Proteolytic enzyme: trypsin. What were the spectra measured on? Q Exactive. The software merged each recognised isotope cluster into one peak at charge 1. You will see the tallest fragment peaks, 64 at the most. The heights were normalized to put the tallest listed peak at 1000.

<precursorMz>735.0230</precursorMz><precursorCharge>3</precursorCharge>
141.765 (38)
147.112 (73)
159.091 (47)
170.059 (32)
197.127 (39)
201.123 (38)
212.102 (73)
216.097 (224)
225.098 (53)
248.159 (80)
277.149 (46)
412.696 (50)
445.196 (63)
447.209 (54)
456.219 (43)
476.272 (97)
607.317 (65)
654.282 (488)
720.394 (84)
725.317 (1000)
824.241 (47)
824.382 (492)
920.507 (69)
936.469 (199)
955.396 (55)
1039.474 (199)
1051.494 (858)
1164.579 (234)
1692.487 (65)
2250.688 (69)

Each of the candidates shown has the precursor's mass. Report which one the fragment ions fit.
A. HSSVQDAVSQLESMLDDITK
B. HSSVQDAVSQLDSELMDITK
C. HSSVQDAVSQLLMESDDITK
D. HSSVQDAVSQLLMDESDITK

B (HSSVQDAVSQLDSELMDITK). In terms of matched b and y ions, the counts are 12 for A, 15 for B, 12 for C and 12 for D.

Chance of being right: 99%
Assigned peaks: 147.112 y1+ | 248.159 y2+ | 476.272 y4+ | 607.317 y5+ | 720.394 y6+ | 936.469 y8+ | 1051.494 y9+ | 1164.579 y10+ | 225.098 b2+ | 654.282 b6+ | 725.317 b7+ | 824.382 b8+ | 412.696 b8++ | 456.219 b9++ | 1039.474 b10+ | 447.209 b9-H2O++ | 216.097 int. SQ